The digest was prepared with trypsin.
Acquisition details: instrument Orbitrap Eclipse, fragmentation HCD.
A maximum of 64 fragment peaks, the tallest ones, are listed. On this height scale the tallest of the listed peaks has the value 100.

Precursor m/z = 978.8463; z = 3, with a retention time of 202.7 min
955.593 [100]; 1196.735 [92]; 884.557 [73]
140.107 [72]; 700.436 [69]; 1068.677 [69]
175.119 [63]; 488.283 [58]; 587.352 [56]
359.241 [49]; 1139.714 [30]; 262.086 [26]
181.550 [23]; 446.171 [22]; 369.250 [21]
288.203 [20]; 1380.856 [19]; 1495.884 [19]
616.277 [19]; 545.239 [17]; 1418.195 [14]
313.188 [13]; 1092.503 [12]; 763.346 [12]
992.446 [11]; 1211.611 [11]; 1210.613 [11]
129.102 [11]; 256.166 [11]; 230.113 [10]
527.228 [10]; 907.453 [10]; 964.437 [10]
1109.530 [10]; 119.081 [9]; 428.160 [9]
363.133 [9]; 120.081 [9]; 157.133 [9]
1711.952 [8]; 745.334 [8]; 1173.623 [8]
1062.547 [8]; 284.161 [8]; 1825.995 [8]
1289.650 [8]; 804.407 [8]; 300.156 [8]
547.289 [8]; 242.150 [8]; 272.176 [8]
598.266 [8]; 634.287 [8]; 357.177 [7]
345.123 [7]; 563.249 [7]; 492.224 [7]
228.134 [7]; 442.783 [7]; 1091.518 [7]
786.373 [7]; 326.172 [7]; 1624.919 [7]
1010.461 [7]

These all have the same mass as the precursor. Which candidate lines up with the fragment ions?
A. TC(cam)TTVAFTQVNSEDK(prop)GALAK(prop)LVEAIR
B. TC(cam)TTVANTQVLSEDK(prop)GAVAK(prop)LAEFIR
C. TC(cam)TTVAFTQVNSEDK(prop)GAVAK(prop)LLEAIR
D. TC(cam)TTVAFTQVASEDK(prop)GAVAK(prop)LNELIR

Chosen: A (TC(cam)TTVAFTQVNSEDK(prop)GALAK(prop)LVEAIR).

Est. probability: 90%
Fragment matches: imm. F 120.081, y1 175.119, internal QV 228.134, internal TQ 230.113, internal K(prop)G 242.150, internal AK(prop) 256.166, b2 262.086, y2 288.203, internal DK(prop) 300.156, internal K(prop)GA 313.188, b3-H2O 345.123, internal DK(prop)G 357.177, y3 359.241, b3 363.133, internal LAK(prop) 369.250, y7++ 442.783, b4-H2O 446.171, y4 488.283, b5-H2O 545.239, b5 563.249, y5 587.352, b6-H2O 616.277, b6 634.287, y6 700.436, b7-H2O 763.346, y7 884.557, y8 955.593, b9-H2O 992.446, b9 1010.461, y9 1068.677, b10-H2O 1091.518, b10-NH3 1092.503, b10 1109.530, y10 1139.714, y11 1196.735, y12 1380.856, y13 1495.884, y14 1624.919, y15 1711.952, y16 1825.995